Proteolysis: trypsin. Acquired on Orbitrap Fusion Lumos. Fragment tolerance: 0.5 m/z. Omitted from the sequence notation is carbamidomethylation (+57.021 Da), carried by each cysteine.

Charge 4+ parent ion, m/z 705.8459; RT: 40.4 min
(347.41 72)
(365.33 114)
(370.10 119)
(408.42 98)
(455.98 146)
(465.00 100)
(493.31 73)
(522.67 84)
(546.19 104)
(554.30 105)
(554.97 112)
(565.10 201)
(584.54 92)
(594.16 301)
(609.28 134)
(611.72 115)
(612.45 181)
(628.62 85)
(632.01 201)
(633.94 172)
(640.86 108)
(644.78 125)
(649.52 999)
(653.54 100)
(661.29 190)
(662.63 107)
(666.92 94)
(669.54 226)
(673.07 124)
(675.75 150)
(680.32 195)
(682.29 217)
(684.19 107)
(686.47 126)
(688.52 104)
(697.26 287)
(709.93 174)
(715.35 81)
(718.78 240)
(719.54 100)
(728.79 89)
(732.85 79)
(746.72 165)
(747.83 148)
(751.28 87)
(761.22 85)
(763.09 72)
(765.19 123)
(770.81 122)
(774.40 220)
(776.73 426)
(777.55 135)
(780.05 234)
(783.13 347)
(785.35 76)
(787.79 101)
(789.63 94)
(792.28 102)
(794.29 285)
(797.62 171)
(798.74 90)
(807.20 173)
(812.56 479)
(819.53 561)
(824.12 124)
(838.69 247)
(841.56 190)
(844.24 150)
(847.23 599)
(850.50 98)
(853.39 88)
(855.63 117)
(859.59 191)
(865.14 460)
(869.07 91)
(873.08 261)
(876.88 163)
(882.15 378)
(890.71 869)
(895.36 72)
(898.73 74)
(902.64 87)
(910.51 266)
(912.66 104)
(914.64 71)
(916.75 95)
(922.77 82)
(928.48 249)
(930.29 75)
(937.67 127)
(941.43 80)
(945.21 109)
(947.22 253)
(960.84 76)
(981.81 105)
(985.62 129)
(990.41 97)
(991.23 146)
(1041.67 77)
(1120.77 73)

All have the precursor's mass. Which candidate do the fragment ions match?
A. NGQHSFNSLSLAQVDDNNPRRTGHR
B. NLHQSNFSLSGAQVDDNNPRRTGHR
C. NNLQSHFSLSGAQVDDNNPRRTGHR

The answer is B.

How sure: high, 99%
Assignments:
mz,ion
365.33,b3
493.31,b4
594.16,y16(3+)
718.78,y12(2+)
776.73,y21(3+)
783.13,y13(2+)
819.53,y22(3+)
847.23,y15(2+)
865.14,y23(3+)
890.71,y16(2+)
914.64,b17(2+)
928.48,b8
947.22,y17(2+)
990.41,y18(2+)
1041.67,b9